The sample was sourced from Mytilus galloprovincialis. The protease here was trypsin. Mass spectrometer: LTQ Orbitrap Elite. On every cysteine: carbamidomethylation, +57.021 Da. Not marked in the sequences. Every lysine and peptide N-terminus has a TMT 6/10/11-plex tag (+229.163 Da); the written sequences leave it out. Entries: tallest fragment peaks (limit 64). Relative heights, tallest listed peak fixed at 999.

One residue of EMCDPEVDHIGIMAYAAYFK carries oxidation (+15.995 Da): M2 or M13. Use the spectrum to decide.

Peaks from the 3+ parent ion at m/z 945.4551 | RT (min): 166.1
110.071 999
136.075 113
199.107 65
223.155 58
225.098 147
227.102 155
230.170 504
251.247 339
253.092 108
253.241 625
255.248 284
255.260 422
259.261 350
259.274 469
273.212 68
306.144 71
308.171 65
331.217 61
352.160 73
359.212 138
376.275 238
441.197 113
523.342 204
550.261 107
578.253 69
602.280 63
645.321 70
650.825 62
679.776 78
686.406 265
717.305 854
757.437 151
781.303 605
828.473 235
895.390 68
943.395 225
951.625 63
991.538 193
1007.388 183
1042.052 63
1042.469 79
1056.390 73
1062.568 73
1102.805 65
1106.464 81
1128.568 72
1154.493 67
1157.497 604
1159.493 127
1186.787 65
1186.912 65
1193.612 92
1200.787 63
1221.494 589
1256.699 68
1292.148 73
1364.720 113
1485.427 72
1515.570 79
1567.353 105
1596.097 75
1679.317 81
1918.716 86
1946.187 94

M2 fits b4 at 781.303, b6 at 1007.388 and b8 at 1221.494; the alternative, M13, fails to. Site: M2. Peptide: EM[Oxidation]CDPEVDHIGIMAYAAYFK.

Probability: 99%
Peak assignments:
  110.07 H immonium
  136.08 Y immonium
  230.17 intact tag
  306.14 AYA internal
  308.17 HIG internal
  331.22 a1
  352.16 VDH internal
  359.21 b1
  376.28 y1
  441.20 DPEV internal
  523.34 y2
  578.25 PEVDH internal
  602.28 b3-CH4SO
  679.78 b9^2
  686.41 y3
  717.31 b4-CH4SO
  757.44 y4
  781.30 b4
  828.47 y5
  943.40 b6-CH4SO
  991.54 y6
  1007.39 b6
  1042.47 b7-CH4SO
  1062.57 y7
  1106.46 b7
  1157.50 b8-CH4SO
  1193.61 y8
  1221.49 b8